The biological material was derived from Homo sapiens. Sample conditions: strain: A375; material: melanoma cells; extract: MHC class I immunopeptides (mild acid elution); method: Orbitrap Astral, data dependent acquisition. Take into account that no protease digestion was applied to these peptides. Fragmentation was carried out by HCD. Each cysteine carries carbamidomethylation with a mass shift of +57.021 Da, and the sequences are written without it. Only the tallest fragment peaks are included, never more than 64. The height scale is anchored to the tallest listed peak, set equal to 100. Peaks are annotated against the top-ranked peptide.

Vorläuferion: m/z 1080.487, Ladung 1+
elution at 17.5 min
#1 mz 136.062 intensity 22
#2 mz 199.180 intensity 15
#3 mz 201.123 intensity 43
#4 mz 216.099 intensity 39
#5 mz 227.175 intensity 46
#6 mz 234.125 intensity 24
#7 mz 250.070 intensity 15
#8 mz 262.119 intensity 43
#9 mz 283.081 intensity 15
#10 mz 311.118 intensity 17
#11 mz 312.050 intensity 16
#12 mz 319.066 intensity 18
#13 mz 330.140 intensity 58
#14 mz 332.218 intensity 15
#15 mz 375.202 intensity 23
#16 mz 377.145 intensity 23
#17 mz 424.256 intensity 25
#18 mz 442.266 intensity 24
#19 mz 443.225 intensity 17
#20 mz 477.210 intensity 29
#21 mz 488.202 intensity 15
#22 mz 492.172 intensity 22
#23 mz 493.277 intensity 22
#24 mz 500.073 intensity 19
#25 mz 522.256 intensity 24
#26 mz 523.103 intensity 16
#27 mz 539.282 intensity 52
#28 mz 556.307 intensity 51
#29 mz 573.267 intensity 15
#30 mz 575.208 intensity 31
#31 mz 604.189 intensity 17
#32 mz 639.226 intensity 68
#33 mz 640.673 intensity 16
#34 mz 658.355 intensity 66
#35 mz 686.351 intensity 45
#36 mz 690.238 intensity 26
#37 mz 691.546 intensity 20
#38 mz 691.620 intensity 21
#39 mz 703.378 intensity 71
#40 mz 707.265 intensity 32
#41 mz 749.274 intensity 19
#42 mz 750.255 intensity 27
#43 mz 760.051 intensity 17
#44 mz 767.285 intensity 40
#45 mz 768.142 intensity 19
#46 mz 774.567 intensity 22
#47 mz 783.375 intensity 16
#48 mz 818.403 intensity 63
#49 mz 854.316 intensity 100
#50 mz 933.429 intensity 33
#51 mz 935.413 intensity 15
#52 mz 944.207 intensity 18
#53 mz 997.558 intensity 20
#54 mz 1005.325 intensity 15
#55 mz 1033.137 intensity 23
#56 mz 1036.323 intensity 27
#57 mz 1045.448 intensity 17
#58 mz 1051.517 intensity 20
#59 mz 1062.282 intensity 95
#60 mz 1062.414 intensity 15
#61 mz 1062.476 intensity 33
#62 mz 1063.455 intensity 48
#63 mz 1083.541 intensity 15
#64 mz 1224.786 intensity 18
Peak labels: 639.23 [y5], 767.29 [y6], 854.32 [y7], 227.18 [b2], 442.27 [b4], 556.31 [b5], 703.38 [b6], 818.40 [b7], 933.43 [b8], 749.27 [y6-H2O], 750.26 [y6-NH3], 424.26 [b4-H2O], 539.28 [b5-NH3], 686.35 [b6-NH3], 199.18 [a2], 1062.48 [prec-H2O], 1063.46 [prec-NH3], 330.14 [int. SQN], 377.15 [int. NFD], 443.23 [int. LSQN], 477.21 [int. SQNF], 492.17 [int. NFDD]
Top candidate: LLSQNFDDE
Chance of being right: 99%
PTMs: none | Molecular formula: C46H69N11O19 | Monoisotopic mass: 1079.4771 Da | Cleavages seen: 7 of 8 | Protein: UV excision repair protein RAD23 homolog A (RAD23A, P54725) | Residues: 355-363 | Residues whose order the peaks leave open: none